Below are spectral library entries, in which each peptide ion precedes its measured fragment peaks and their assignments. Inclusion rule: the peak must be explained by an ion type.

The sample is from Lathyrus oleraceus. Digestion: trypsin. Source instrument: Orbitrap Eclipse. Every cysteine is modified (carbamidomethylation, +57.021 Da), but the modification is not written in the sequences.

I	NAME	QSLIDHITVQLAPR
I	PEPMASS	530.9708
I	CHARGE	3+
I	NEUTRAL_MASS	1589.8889
110.071:17 imm. H
175.119:16 y1
253.093:13 internal DH
255.146:14 y2-NH3
272.172:20 y2
338.675:30 b6-H2O^2+
343.210:30 y3
366.178:15 internal IDH
445.741:11 b8-H2O^2+
456.294:53 y4
517.810:9 y9^2+
524.968:15 prec-H2O^3+
539.284:28 b5-H2O
567.326:23 y5-NH3
584.353:63 y5
676.343:28 b6-H2O
677.328:20 b6-NH3
683.421:33 y6
688.407:11 y12^2+
731.923:10 y13^2+
784.469:100 y7
790.410:14 b7-NH3
891.458:23 b8-NH3
897.551:27 y8
How sure: 99%

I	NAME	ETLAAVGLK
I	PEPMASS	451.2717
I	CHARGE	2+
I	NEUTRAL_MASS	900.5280
84.044:8 imm. E-H2O
84.081:5 imm. K-NH3
86.096:63 imm. L/I
102.055:6 a1
129.102:12 y1-H2O
130.086:10 y1-NH3
147.113:20 y1
157.134:6 internal LA-CO
185.129:6 internal LA
203.103:11 a2
213.087:15 b2-H2O
228.135:9 internal AVG
231.098:6 b2
260.197:9 y2
299.172:9 internal AAVG
317.219:43 y3
326.171:12 b3-H2O
397.209:19 b4-H2O
416.287:34 y4
468.246:5 b5-H2O
487.324:61 y5
558.361:100 y6
671.445:37 y7
772.491:5 y8
How sure: 99%

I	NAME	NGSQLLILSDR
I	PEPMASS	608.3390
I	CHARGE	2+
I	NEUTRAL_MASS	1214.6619
86.096:8 imm. L/I
144.076:6 a2
172.071:15 b2
175.119:21 y1
216.098:6 internal SQ
241.093:15 b3-H2O
242.077:6 b3-NH3
259.104:9 b3
369.152:13 b4-H2O
370.136:8 b4-NH3
377.178:23 y3
387.163:7 b4
470.286:7 y8-H2O^2+
483.219:10 b5-NH3
490.263:53 y4
500.247:10 b5
596.304:7 b6-NH3
603.346:79 y5
613.328:6 b6
716.430:100 y6
829.515:64 y7
940.544:8 y8-NH3
957.572:39 y8
1044.605:12 y9
How sure: 99%